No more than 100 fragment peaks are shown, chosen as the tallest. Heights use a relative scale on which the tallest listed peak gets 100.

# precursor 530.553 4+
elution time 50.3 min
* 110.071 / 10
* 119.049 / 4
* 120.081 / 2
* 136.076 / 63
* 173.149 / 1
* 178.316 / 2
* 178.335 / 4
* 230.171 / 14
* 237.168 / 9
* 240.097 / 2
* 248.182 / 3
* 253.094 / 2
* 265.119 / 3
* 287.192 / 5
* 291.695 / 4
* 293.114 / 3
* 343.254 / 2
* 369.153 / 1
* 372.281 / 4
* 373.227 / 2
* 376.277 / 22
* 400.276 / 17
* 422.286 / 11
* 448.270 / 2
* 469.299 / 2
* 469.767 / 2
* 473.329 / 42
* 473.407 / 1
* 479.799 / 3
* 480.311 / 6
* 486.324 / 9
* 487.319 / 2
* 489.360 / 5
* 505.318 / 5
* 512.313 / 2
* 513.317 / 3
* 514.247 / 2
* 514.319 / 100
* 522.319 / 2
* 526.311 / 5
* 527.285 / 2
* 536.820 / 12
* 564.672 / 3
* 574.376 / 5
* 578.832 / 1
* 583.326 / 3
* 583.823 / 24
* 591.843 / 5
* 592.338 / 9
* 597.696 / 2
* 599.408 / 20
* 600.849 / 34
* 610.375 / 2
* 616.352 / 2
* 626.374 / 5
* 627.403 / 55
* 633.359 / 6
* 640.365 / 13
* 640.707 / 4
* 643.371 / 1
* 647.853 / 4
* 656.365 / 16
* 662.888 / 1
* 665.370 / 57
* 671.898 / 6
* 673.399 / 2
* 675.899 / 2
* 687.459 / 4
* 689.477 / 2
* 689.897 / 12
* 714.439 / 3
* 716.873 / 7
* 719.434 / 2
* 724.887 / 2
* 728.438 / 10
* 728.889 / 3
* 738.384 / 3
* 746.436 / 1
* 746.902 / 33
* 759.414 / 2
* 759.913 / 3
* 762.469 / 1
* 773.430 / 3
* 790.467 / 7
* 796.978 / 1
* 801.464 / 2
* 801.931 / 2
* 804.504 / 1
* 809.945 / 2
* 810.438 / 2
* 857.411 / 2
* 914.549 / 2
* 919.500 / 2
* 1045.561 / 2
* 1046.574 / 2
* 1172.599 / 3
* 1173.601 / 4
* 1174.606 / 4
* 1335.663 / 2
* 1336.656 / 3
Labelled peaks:
  136.076 immonium Y
  230.171 cleaved tag
  237.168 y2++
  265.119 YE-CO internal
  287.192 b1
  293.114 YE internal
  372.281 a2
  376.277 y1
  400.276 b2
  422.286 y5++
  473.329 y2
  479.799 y6++
  486.324 a3
  514.319 b3
  536.820 y7++
  574.376 y3
  591.843 y8-H2O++
  592.338 y8-NH3++
  599.408 a4
  600.849 y8++
  610.375 b4-NH3
  627.403 b4
  656.365 y9-H2O++
  665.370 y9++
  687.459 y4
  716.873 b10++
  738.384 y10-NH3++
  746.902 y10++
  762.469 a5
  790.467 b5
Proposed sequence: [TMT6plex]-GLNIYEQNDRLTPK[TMT6plex]
Reliability: confident, 99%
Calculated mass: 2118.1839 Da; Intensity explained: 71%; Neutral mass: 2118.183 Da; Order taken from the database: none

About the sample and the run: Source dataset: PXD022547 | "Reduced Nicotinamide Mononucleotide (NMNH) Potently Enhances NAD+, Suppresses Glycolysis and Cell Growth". Taxon: Homo sapiens. Recorded for this sample: material: cultured cells. Proteolytic enzyme: trypsin. MS/MS on Orbitrap Fusion Lumos, fragmentation by HCD.